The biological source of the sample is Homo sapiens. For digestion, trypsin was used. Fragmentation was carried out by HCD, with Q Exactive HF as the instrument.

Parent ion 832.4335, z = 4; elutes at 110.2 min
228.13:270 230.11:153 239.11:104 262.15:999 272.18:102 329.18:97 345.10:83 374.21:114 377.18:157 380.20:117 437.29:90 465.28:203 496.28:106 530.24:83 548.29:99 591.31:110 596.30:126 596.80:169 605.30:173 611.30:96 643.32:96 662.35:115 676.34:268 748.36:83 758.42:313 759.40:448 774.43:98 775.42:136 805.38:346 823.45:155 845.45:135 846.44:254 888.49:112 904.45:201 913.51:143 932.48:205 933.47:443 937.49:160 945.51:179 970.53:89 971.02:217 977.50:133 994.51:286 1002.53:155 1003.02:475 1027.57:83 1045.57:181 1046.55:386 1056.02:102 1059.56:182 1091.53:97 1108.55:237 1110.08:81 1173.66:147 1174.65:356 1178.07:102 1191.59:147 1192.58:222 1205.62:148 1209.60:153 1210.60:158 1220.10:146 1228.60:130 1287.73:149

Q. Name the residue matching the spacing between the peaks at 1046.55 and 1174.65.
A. The gap amounts to 128.10; the matching residue is lysine (K) at residue mass 128.09.

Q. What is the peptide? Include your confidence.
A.
#1 IITHPNFNGNTLDNDIM[+15.9949]LIKLSSPATLN[+0.9840]SR - almost certain, 99%

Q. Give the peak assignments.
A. 239.11 = int. TH | 262.15 = y2+ | 329.18 = int. NTL | 345.10 = int. DND | 374.21 = int. IM[+15.9949]L | 377.18 = y3+ | 380.20 = y7++ | 437.29 = a4+ | 465.28 = b4+ | 530.24 = int. PNFNG | 591.31 = y5+ | 596.30 = b11-H2O++ | 596.80 = b11-NH3++ | 605.30 = b11++ | 662.35 = y6+ | 759.40 = y7+ | 774.43 = y14++ | 823.45 = b7+ | 846.44 = y8+ | 888.49 = y16++ | 913.51 = y17-CH4SO++ | 933.47 = y9+ | 937.49 = b8+ | 945.51 = y17++ | 971.02 = y18-CH4SO++ | 994.51 = b9+ | 1003.02 = y18++ | 1027.57 = y19-CH4SO++ | 1046.55 = y10+ | 1059.56 = y19++ | 1091.53 = b10-NH3+ | 1108.55 = b10+ | 1110.08 = y20++ | 1174.65 = y11+ | 1191.59 = b11-H2O+ | 1192.58 = b11-NH3+ | 1209.60 = b11+ | 1210.60 = b11+ isotope | 1287.73 = y12+

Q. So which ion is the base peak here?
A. The signal at m/z 262.15 corresponds to y2+, namely the last 2 residues (SR), charge 1+.

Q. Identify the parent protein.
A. Trypsin (P00761, Sus scrofa), residues 78 to 107.